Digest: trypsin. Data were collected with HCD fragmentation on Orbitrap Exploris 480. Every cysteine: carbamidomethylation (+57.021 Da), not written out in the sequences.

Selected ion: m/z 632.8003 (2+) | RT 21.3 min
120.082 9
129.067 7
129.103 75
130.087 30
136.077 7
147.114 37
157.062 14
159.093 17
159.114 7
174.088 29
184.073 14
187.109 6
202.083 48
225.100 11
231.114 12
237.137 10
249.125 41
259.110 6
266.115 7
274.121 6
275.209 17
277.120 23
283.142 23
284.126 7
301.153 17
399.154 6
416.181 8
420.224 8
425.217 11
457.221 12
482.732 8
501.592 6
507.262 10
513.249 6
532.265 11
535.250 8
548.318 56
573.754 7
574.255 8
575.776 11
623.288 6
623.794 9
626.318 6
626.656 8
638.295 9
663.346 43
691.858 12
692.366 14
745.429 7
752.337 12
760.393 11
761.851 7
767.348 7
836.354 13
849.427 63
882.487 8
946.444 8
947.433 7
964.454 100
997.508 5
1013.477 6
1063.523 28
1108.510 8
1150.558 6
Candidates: {"NSVDWN(+0.98)GSTRK": "99%"}
Modifications: deamidation on N6
Error: +1.3 ppm
Matched intensity: 65%
Observed mass: 1263.586 Da
Residues the ladder does not order: G7-R10
Matched peaks:
m/z 129.10: y1-H2O
m/z 130.09: y1-NH3
m/z 147.11: y1
m/z 159.09: immonium W
m/z 159.11: internal-SV-CO
m/z 174.09: a2
m/z 184.07: b2-H2O
m/z 187.11: internal-SV
m/z 202.08: b2
m/z 283.14: b3-H2O
m/z 284.13: b3-NH3
m/z 301.15: b3
m/z 399.15: b4-NH3
m/z 416.18: b4
m/z 425.22: y7^2
m/z 482.73: y8^2
m/z 532.27: y9^2
m/z 548.32: y5
m/z 575.78: y10^2
m/z 623.79: precursor-H2O^2
m/z 663.35: y6
m/z 849.43: y7
m/z 946.44: y8-H2O
m/z 947.43: y8-NH3
m/z 964.45: y8
m/z 1063.52: y9
m/z 1150.56: y10